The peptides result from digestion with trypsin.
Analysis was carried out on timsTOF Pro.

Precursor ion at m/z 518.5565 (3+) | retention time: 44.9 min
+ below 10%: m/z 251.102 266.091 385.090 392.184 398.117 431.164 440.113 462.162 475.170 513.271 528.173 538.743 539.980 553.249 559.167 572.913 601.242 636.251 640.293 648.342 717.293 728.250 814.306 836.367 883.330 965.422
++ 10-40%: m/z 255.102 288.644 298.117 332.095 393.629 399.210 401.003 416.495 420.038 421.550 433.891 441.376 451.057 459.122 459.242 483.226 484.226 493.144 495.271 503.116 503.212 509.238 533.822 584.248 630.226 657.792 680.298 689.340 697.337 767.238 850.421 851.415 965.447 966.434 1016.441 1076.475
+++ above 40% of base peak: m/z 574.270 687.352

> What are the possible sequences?
NC(cam)WQN(deam)YLDFHR, very strong

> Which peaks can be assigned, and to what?
y(3) 459.242
int. C(cam)WQ 475.170
y(7)(2+) 483.226
y(8)-NH3(2+) 538.743
y(4) 574.270
y(9)(2+) 640.293
y(5) 687.352
y(6) 850.421
y(7) 965.447
y(8)-NH3 1076.475

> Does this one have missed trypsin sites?
Zero missed sites.

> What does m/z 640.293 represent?
The peak at m/z 640.293 comes from y(9)(2+), that is, the last 9 residues (WQNYLDFHR), charge 2+.